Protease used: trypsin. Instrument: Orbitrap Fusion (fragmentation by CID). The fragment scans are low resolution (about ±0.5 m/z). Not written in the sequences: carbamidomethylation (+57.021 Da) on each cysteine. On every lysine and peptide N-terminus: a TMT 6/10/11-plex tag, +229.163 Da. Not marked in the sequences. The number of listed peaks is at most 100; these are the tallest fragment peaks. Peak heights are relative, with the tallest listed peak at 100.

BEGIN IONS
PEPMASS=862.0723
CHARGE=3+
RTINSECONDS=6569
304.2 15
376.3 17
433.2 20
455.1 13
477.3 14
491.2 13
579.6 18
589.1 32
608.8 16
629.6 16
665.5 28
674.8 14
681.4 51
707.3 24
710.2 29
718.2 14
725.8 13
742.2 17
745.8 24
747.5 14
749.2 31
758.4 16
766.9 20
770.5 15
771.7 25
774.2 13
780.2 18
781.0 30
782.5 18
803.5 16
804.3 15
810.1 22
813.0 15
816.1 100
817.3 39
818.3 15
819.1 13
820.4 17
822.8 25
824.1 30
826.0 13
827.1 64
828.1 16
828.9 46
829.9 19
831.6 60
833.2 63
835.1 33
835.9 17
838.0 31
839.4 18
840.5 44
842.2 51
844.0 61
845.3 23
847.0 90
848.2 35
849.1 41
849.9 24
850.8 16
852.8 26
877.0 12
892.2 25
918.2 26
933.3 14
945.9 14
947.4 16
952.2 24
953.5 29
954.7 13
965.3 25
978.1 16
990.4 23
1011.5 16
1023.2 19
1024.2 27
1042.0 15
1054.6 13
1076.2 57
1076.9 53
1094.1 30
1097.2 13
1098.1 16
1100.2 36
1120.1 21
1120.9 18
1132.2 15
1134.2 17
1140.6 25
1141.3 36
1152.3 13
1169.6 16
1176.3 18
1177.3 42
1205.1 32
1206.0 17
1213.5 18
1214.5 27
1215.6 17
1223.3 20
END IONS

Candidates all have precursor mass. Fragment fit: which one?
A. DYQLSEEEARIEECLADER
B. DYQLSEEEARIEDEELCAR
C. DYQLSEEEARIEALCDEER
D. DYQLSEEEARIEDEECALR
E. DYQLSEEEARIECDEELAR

Answer: C
Looking at matched b and y ions, we get 17 for A, 16 for B, 19 for C, 15 for D and 16 for E.

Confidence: firm
Peak labels:
304.2  y2
433.2  y3
681.4  y11++
725.8  b10++
745.8  y12++
782.5  b11++
847.0  b12++
947.4  b6-H2O
965.3  b6
1076.9  b16++
1141.3  b17++